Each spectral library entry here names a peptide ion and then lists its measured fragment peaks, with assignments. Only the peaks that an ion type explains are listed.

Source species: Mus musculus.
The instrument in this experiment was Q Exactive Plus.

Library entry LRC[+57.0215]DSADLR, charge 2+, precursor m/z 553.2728
(86.097 16.5) [imm L/I]
(112.087 2.8) [imm R-NH3]
(158.092 2.9) [y(1)-NH3]
(175.119 14.7) [y(1)]
(253.165 7.5) [b(2)-NH3]
(270.191 3.3) [b(2)]
(271.175 3.7) [y(2)-NH3]
(288.202 100.0) [y(2)]
(403.229 3.0) [y(3)]
(474.267 3.1) [y(4)]
(488.216 1.6) [y(8)-NH3 2+]
(544.267 1.9) [precursor-H2O 2+]
(544.759 2.8) [precursor-NH3 2+]
(561.298 5.6) [y(5)]
(676.326 1.6) [y(6)]
(703.312 1.7) [b(6)]
(818.344 69.3) [b(7)]
(836.355 6.2) [y(7)]
(931.427 1.8) [b(8)]
(975.435 1.6) [y(8)-NH3]
Estimated probability: 99%

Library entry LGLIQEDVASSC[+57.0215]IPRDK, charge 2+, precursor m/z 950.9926
(147.112 8.7) [y(1)]
(171.112 11.0) [b(2)]
(242.149 19.7) [internal IQ]
(258.107 7.6) [internal QE]
(284.196 100.0) [b(3)]
(355.231 5.3) [internal LIQ]
(369.285 31.3) [a(4)]
(373.136 9.6) [internal QED]
(397.279 20.8) [b(4)]
(412.255 14.0) [internal GLIQ]
(472.202 7.0) [internal QEDV]
(498.267 6.7) [y(4)-NH3]
(515.293 91.9) [y(4)]
(525.336 11.6) [b(5)]
(628.378 10.7) [y(5)]
(654.379 7.1) [b(6)]
(743.846 7.4) [y(13)-H2O 2+]
(744.344 19.8) [y(13)-NH3 2+]
(752.855 18.7) [y(13) 2+]
(769.411 15.5) [b(7)]
(770.402 6.7) [y(6)-H2O]
(788.401 12.8) [y(6)]
(809.395 26.8) [y(14) 2+]
(868.470 7.7) [b(8)]
(875.442 25.7) [y(7)]
(894.446 8.8) [y(16) 2+]
(894.950 10.8) [y(16) 2+ 13C]
(939.505 7.8) [b(9)]
(941.983 8.4) [precursor-H2O 2+]
(942.490 16.7) [precursor-NH3 2+]
(962.470 59.6) [y(8)]
(1033.507 83.6) [y(9)]
(1132.573 42.5) [y(10)]
(1230.558 6.0) [y(11)-NH3]
(1247.604 55.2) [y(11)]
(1358.615 10.6) [y(12)-H2O]
(1376.645 64.3) [y(12)]
(1487.677 23.0) [y(13)-NH3]
(1504.707 72.4) [y(13)]
(1617.790 8.2) [y(14)]
Estimated probability: 99%